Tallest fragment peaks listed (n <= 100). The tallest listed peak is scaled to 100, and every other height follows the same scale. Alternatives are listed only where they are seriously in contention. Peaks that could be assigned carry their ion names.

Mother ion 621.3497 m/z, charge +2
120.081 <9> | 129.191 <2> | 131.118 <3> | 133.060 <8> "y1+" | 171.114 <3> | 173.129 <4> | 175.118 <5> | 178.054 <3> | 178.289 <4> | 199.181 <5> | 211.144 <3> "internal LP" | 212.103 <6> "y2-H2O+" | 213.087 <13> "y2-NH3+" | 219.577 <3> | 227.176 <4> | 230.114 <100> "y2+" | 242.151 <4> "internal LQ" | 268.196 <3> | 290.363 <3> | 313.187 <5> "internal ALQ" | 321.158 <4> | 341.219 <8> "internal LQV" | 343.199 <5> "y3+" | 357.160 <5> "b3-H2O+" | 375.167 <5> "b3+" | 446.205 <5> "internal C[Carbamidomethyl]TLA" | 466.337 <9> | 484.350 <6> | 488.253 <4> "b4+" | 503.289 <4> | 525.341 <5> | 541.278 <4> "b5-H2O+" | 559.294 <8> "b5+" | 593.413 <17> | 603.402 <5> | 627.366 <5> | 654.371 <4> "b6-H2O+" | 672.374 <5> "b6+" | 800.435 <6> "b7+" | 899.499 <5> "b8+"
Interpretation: LC[Carbamidomethyl]TLALQVLPN - 0.99
Molecular formula: C55H96N14O16S
Monoisotopic mass: 1240.6849 Da
Precursor error: -0.1 ppm
Share of listed intensity explained: 65%
Bond coverage: 8 of 10
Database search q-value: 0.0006
From protein: Nucleolar complex protein 3 homolog (Noc3l, Q8VI84)
Specificity: one end was not made by the enzyme
Order not shown by the fragments: L1-T3

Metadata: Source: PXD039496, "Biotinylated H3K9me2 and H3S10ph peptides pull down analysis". The biological source of the sample is Mus musculus. The sample: strain: EGFP-SSC cell line; material: spermatogonial stem cell lysate; treatment: H3S10ph peptide bait; time: 48 h differentiation co-culture; extract: biotin-streptavidin peptide pull-down, on-bead digest. Enzymatic digestion was performed using trypsin. Note that the instrument was Orbitrap Fusion Lumos. These are deconvoluted peaks, so an ion of higher charge, the precursor included, can appear at its 1+ m/z.